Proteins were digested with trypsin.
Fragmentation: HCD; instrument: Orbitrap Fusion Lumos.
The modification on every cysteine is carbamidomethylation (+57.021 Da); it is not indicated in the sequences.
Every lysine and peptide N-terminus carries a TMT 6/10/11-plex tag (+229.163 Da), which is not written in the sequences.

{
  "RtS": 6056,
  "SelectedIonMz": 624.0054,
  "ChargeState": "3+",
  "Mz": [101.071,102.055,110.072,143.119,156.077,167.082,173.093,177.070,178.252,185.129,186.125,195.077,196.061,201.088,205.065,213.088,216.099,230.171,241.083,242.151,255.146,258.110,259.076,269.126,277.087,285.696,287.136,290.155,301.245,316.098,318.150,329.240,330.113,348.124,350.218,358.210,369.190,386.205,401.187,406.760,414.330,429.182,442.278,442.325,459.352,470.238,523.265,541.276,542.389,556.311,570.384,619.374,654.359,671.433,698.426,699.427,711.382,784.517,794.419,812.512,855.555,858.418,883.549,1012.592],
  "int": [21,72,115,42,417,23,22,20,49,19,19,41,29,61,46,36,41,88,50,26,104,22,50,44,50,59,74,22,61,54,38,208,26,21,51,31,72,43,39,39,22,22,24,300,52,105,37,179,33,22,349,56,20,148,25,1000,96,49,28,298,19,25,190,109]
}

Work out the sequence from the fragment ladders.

At charge 3+, a precursor m/z of 624.0054 gives a neutral mass of 1868.994 Da.

y ions read from the C-terminal end; the starting point is water plus a proton (19.018):
y1 156.077: +137.059 = H
y2 255.146: +99.069 = V
y3 369.190: +114.044 = N
y4 470.238: +101.048 = T
y5 541.276: +71.038 = A
y6 654.359: +113.083 = L/I
y7 711.382: +57.023 = G
y8 858.418: +147.036 = M(+15.99)
Delta mass, final y ion to intact peptide (MH+): 1011.58 = unidentified residues

Beginning at a proton (1.007), read the b ions from the N-terminus:
b1 329.240: +328.233 = V with the terminal +229.16
b2 442.325: +113.085 = L/I
b3 570.384: +128.059 = Q
b4 699.427: +129.043 = E
b5 812.512: +113.085 = L/I
b6 883.549: +71.037 = A
b7 1012.592: +129.043 = E

Peptide matched to the spectrum: VIQELAEM[Oxidation]GIATNVH, computed mass 1868.987 Da. The ladders do not distinguish L from I.

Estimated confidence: 99%
Fragment annotation:
101.07,imm Q
102.06,imm E
110.07,imm H
156.08,y_1
173.09,int(AT)
177.07,int(M[Oxidation]G-28)
185.13,int(LA)
201.09,int(AE)
205.07,int(M[Oxidation]G)
216.10,int(TN)
230.17,cleaved tag
242.15,int(IQ)
255.15,y_2
258.11,int(QE)
259.08,int(EM[Oxidation]-18)
269.13,int(ATN-18)
277.09,int(EM[Oxidation])
287.14,int(ATN)
301.25,a_1
318.15,int(M[Oxidation]GI)
329.24,b_1
330.11,int(AEM[Oxidation]-18)
348.12,int(AEM[Oxidation])
369.19,y_3
386.21,int(ATNV)
414.33,a_2
442.33,b_2
470.24,y_4
523.27,y_5-18
541.28,y_5
542.39,a_3
570.38,b_3
654.36,y_6
671.43,a_4
699.43,b_4
711.38,y_7
784.52,a_5
794.42,y_8-64
812.51,b_5
855.56,a_6
858.42,y_8
883.55,b_6
1012.59,b_7